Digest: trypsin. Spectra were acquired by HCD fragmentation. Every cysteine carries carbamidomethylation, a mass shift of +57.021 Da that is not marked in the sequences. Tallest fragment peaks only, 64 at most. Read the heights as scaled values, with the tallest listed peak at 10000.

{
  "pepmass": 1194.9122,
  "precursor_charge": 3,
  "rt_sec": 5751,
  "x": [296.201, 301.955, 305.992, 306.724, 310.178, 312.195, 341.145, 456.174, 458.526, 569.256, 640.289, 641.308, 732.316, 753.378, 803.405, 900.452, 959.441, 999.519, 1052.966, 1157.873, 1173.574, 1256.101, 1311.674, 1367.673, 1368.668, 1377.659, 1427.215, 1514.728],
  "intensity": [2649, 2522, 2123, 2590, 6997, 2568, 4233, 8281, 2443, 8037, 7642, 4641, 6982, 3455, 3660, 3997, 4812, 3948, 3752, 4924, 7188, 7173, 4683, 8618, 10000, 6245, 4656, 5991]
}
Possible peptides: {"LPNEDYVQLTSDAFAQYLFGHSSVFINSEYK": "fairly confident"}
Modifications: none; Theoretical neutral mass: 3581.6991 Da; Precursor mass error: +4.4 ppm; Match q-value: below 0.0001; Order not fixed by the main ion series: L1-D5, V7-Q8, S11-L18, G20-S23, N27-E29, Y30-K31
Ion assignments: 310.178 y2, 640.289 y5, 753.378 y6, 900.452 y7, 999.519 y8, 1367.673 y12, 1514.728 y13, 1256.101 y22++, 569.256 b5, 732.316 b6, 959.441 b8, 1173.574 b10, 341.145 PNE internal, 456.174 PNED internal, 1368.668 y12 M+1